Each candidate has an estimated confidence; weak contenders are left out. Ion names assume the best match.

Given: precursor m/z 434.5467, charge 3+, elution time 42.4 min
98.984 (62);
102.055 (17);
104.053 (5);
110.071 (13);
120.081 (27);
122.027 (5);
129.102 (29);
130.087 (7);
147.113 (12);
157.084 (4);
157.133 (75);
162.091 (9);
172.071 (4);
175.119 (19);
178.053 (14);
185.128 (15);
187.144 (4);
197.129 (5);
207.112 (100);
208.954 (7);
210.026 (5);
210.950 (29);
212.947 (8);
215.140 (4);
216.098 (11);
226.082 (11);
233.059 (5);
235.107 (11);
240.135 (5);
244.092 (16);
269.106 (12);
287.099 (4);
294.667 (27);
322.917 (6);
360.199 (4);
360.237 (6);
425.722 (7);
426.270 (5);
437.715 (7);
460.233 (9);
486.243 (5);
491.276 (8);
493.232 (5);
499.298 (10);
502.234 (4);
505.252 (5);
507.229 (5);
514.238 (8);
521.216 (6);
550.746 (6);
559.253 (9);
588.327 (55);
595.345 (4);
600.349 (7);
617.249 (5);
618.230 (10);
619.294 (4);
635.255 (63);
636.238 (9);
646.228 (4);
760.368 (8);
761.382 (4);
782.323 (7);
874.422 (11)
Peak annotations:
imm. E: 102.055
imm. M: 104.053
y1-H2O: 129.102
y1-NH3: 130.087
y1: 147.113
a2: 157.133
b2: 185.128
int. NGD: 287.099
y5(2+): 294.667
y3: 360.237
y8(2+): 437.715
y4: 491.276
y9-H2O(2+): 493.232
y9(2+): 502.234
y10-NH3(2+): 550.746
y10(2+): 559.253
y5: 588.327
y7: 760.368
y8: 874.422
Likeliest peptide: ALNENGDPMGRK (99%)
Modifications: none; Molecular formula: C52H88N18O19S; Error: -0.9 ppm; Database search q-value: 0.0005; Stretches of unproven order: A1-L2, G6-D7, G10-R11

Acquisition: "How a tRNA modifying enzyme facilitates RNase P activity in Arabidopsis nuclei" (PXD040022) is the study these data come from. Sample source (organism): Nicotiana benthamiana. Conditions of this sample: material: leaves; extract: immunoprecipitation. The enzyme used for digestion was trypsin. Run on Q Exactive.